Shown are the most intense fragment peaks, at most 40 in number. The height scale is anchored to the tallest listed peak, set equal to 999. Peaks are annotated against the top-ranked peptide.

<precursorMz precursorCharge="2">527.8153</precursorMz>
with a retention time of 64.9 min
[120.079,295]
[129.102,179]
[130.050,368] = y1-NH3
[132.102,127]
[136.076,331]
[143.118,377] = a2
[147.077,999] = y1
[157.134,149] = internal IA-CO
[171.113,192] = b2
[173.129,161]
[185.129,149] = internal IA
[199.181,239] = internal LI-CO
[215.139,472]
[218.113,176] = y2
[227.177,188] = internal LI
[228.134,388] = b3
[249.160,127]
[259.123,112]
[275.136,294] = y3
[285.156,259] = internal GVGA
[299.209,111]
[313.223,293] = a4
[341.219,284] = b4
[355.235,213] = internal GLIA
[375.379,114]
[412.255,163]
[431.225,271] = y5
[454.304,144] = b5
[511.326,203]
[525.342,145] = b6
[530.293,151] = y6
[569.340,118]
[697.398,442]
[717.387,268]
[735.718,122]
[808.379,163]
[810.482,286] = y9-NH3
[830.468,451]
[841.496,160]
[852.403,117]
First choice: AVGLIAVGVGAQ [very strong, 99%]
PTMs: none
Formula: C47H83N13O14
Calculated mass: 1053.6182 Da
Precursor error: -2.1 ppm
Cleavages seen: 9 of 11
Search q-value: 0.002
Taxon: Homo sapiens
Precursor neutral mass: 1053.616 Da
Residues the ladder does not order: A1-V2, G8-V9

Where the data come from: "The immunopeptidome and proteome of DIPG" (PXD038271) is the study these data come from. The sample comes from Homo sapiens. Sample preparation did not include digestion with a protease.